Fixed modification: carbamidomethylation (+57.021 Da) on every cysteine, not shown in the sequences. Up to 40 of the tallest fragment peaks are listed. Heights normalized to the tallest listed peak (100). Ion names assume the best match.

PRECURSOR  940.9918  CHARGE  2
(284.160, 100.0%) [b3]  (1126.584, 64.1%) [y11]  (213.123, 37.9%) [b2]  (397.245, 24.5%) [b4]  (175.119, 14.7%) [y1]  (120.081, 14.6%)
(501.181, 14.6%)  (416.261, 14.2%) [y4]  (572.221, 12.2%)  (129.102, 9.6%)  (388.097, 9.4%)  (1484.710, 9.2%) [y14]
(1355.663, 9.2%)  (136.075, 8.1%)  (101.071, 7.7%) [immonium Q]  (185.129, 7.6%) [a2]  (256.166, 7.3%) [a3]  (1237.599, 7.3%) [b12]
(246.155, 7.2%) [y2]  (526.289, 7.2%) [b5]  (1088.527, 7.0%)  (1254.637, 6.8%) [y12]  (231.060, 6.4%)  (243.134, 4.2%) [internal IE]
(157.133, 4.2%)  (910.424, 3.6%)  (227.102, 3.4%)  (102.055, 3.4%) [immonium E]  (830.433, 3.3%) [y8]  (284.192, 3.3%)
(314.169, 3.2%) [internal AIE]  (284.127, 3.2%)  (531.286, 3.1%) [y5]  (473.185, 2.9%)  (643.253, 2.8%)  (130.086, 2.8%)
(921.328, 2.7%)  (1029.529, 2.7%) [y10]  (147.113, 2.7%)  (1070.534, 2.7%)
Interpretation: (ac)-AVAIETQPAQGELDAVAR
Posterior probability: 99%
Runners-up: none found
Modifications: acetylation on the N-terminus | Theoretical neutral mass: 1879.9640 Da | Precursor error: +2.7 ppm | Bonds covered: 13 of 17 | Protein: Microtubule-associated protein 6 (MAP6, Q96JE9) | Order not shown by the fragments: A1-V2, A9-Q10, G11-E12, A15-V16

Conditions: Taxonomy: Homo sapiens. Experimental condition: run type: fraction series; material: post-mortem brain tissue; clinical group: dementia; fraction: ERLIC fraction 13. Enzyme used for proteolysis: trypsin. Peptide fragmentation: HCD.